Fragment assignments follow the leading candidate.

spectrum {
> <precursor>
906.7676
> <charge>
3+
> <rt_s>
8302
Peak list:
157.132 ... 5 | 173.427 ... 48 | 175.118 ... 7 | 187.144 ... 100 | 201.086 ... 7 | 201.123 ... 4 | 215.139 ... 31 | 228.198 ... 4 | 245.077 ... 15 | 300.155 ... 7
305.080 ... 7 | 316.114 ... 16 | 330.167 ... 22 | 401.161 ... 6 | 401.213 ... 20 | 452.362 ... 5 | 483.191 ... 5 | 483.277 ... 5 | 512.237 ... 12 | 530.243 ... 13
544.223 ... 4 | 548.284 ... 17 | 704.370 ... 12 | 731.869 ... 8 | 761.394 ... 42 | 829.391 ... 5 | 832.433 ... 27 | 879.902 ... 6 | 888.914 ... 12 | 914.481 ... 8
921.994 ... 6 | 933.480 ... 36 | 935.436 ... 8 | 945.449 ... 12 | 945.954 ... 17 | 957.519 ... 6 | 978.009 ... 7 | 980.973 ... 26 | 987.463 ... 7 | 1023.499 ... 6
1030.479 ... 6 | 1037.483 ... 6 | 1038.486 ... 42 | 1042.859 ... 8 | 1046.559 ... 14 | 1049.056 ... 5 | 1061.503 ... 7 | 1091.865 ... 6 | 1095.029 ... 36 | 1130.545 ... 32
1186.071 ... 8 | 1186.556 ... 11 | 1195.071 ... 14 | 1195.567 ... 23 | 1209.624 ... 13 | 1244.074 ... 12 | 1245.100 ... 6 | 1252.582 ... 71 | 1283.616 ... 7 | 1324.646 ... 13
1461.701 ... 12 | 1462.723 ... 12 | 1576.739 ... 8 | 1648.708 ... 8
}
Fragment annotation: 175.118 -> y1, 401.213 -> y3, 548.284 -> y4, 704.370 -> y6, 761.394 -> y7, 832.433 -> y8, 933.480 -> y9, 1046.559 -> y10, 1209.624 -> y11, 1324.646 -> y12, 1461.701 -> y13, 1576.739 -> y14, 888.914 -> y16 2+, 945.449 -> y17 2+, 980.973 -> y18 2+, 1038.486 -> y19 2+, 1095.029 -> y20 2+, 1130.545 -> y21 2+, 1195.071 -> y22 2+, 1252.582 -> y23 2+, 215.139 -> b2, 330.167 -> b3, 530.243 -> b5, 829.391 -> b8, 879.902 -> y16-H2O 2+, 1186.071 -> y22-H2O 2+, 1186.556 -> y22-NH3 2+, 1244.074 -> y23-NH3 2+, 512.237 -> b5-H2O, 187.144 -> a2, 201.086 -> EA internal, 245.077 -> DE internal, 300.155 -> ALD internal, 316.114 -> DEA internal, 945.954 -> y17 2+ isotope, 1195.567 -> y22 2+ isotope
Best match: TLDEALDALEADHDYLTAGGVFPER (secure)
Modifications: none
Molecular formula: C119H180N30O43
Matched intensity: 78%
Bond coverage: 20 of 24
Source protein: glutamine synthetase (glnA, C0CZ58)
Protein's organism: [Clostridium] asparagiforme
Measured neutral mass: 2717.281 Da
Stretches of unproven order: T1-L2, E10-A11, G20-V21, P23-E24

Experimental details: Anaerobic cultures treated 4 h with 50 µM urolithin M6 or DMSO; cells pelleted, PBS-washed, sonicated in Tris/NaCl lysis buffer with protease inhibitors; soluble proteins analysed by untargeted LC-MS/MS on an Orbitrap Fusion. Conditions of this sample: material: cell lysate; treatment: vehicle (DMSO); time: 4 h. Proteins were proteolysed with trypsin. Instrument for these spectra: Orbitrap Fusion.